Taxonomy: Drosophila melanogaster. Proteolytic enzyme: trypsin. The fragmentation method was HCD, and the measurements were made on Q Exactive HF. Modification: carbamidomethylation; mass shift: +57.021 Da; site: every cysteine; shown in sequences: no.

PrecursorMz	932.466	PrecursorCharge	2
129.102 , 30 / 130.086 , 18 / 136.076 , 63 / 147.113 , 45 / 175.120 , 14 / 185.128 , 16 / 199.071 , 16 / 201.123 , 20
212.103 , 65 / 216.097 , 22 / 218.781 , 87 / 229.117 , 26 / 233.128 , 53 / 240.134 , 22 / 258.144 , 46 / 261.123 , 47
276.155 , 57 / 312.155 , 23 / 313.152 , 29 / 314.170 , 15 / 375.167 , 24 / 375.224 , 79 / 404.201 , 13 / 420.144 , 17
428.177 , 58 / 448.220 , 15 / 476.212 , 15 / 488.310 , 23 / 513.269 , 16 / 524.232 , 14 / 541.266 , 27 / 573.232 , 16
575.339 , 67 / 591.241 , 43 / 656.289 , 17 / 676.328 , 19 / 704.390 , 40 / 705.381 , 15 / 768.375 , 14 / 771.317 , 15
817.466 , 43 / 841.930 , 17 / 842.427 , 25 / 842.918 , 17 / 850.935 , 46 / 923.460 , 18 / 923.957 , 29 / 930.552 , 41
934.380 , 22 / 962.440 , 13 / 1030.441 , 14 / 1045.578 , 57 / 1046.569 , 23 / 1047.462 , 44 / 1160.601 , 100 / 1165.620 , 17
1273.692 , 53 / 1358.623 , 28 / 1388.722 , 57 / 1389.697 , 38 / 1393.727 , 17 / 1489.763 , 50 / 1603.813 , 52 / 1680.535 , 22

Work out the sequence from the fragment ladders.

Precursor (2+) at m/z 932.466: neutral mass 1862.917 Da.

y-ion ladder, read starting at the C-terminus, from H2O plus a proton (19.018):
y1 147.113: +128.095 = K
y2 276.155: +129.042 = E
y3 375.224: +99.069 = V
y4 488.310: +113.086 = L/I
y5 575.339: +87.029 = S
y6 704.390: +129.051 = E
y7 817.466: +113.076 = L/I
y8 930.552: +113.086 = L/I
y9 1045.578: +115.026 = D
y10 1160.601: +115.023 = D
y11 1273.692: +113.091 = L/I
y12 1388.722: +115.030 = D
y13 1489.763: +101.041 = T
y14 1603.813: +114.050 = N
End of the y ladder to MH+: 260.11 = a gap that fits L/I + M(+15.99), or P + Y (order open)

b series read N-terminus first; origin at a proton (1.007):
b2 261.123: +260.116 = a gap that fits L/I + M(+15.99), or P + Y (order open)
b3 375.167: +114.044 = N
b4 476.212: +101.045 = T
b5 591.241: +115.029 = D
b 934.380: +343.139 = an unresolved gap
b 1047.462: +113.082 = L/I

What the steps support is [gap 260.116]NTDLDDLLESLVEK; they leave the rest open. L is written for L/I.

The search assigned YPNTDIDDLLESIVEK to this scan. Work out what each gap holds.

The gap of 260.116 is YP, calculated 260.116.
Total: 1862.915 Da calculated, 1862.917 Da from the precursor.

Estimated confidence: near certain
Assigned peaks: y1-H2O+ 129.102 | y1-NH3+ 130.086 | immonium Y 136.076 | y1+ 147.113 | internal SI 201.123 | internal PN 212.103 | internal NT 216.097 | internal DI 229.117 | a2+ 233.128 | y2-H2O+ 258.144 | b2+ 261.123 | y2+ 276.155 | internal PNT 313.152 | b3+ 375.167 | y3+ 375.224 | internal PNTD 428.177 | a4+ 448.220 | b4+ 476.212 | y4+ 488.310 | internal PNTDI 541.266 | b5-H2O+ 573.232 | y5+ 575.339 | b5+ 591.241 | internal PNTDID 656.289 | y6+ 704.390 | y7+ 817.466 | y15-H2O++ 841.930 | y15-NH3++ 842.427 | y15++ 850.935 | p-H2O++ 923.460 | p-NH3++ 923.957 | y8+ 930.552 | b8+ 934.380 | b9-NH3+ 1030.441 | y9+ 1045.578 | b9+ 1047.462 | y10+ 1160.601 | y11+ 1273.692 | b12-H2O+ 1358.623 | y12+ 1388.722 | y13+ 1489.763 | y14+ 1603.813